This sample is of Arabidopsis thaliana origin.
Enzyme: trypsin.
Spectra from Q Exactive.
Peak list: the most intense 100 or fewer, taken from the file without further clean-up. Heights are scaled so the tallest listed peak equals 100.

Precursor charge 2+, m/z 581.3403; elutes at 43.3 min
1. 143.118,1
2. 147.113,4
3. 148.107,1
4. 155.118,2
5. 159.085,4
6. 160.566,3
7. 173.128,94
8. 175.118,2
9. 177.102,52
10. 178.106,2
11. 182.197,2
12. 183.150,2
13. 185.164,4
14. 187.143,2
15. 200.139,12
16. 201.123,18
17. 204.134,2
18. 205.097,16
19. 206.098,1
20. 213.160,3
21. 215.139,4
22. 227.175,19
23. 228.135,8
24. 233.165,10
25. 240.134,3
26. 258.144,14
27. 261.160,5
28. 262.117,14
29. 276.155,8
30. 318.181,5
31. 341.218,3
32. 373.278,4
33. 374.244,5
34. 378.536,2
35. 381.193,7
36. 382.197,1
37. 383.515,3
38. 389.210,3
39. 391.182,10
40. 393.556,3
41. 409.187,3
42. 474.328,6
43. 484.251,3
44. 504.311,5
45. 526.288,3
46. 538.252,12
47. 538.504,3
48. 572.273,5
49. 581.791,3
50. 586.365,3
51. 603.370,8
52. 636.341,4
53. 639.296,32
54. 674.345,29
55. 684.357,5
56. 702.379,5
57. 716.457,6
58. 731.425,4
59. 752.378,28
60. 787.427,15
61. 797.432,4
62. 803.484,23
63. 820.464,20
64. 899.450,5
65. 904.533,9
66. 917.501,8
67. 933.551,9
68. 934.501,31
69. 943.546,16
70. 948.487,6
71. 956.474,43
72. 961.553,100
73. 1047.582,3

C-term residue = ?
It is lysine (K).

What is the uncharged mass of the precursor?
The m/z less the proton mass (1.00728), all multiplied by 2, is 1160.666 Da.

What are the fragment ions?
y_9 (961.553) | a_2 (173.128) | y_7 (803.484) | b_2 (201.123) | y_9-H2O (943.546) | b_3 (258.144) | y_8 (904.533) | y_5 (603.370) | y_4 (474.328) | y_6 (716.457) | y_1 (147.113) | y_3 (373.278) | b_3-H2O (240.134)

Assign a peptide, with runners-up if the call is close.
* SIGTSIETLLK [0.99]
Probably co-isolated: GFGFITFDEK, charge 2, m/z 580.78; its peaks: b_2 (205.097) | b_3 (262.117) | y_2 (276.155) | y_3 (391.182) | b_4 (409.187) | y_4 (538.252) | y_5 (639.296) | y_6 (752.378) | y_7 (899.450) | y_8 (956.474)